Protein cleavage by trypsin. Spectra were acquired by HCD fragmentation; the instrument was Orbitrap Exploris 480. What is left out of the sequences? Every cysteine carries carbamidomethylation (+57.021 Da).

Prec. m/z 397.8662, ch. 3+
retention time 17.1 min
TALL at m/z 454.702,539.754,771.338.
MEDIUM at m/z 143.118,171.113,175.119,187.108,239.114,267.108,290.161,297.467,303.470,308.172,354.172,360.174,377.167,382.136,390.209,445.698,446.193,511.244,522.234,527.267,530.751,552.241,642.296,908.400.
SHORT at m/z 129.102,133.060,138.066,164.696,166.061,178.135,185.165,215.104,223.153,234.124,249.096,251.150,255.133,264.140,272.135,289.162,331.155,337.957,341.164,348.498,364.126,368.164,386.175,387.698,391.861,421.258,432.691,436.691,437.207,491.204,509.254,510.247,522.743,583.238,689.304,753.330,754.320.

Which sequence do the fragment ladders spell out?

For precursor m/z 397.8662 and charge 3+: neutral mass 1190.577 Da.

y series (read from the C-terminus; start 19.018, water plus a proton):
y1 175.119: +156.101 = R
y2 289.162: +114.043 = N
y3 390.209: +101.047 = T
y4 527.267: +137.058 = H
y5 642.296: +115.029 = D
y6 771.338: +129.042 = E
y7 908.400: +137.062 = H
Gap between the last y ion and the whole peptide (MH+): 283.18 = a gap that this step does not resolve

b series (read from the N-terminus; start 1.007, a proton):
b2 171.113: +170.106 = a gap that fits A + V, or G + L/I (order open)
b4 421.258: +250.145 = a gap that fits H + L/I (order open)

Joining the ladders at b 171.113 and y 908.400: 113.08 = L/I

So far the sequence reads (170.106 Da)LHEDHTNR, with masses in place of the unread parts. Leu and Ile weigh the same, so both are written L.

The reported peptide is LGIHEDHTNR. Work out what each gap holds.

170.106: LG, 170.106 by calculation
Calculated mass 1190.579 Da; observed 1190.577 Da.

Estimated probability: 0.99
Identified fragments: a2 (143.118), b2 (171.113), y1 (175.119), int(IH-28) (223.153), int(HT) (239.114), int(HE-18) (249.096), int(IH) (251.150), y4-18(2+) (255.133), y4(2+) (264.140), int(HE) (267.108), y2-17 (272.135), y2 (289.162), y7(3+) (303.470), int(GIH) (308.172), y8(3+) (341.164), y9(3+) (360.174), int(HED-18) (364.126), y6-18(2+) (377.167), int(HED) (382.136), y6(2+) (386.175), y3 (390.209), p-18(3+) (391.861), b4 (421.258), y7-18(2+) (445.698), y7-17(2+) (446.193), y7(2+) (454.702), y4-18 (509.254), y8(2+) (511.244), y4 (527.267), y9-18(2+) (530.751), y9(2+) (539.754), y5 (642.296), y6-18 (753.330), y6 (771.338), y7 (908.400)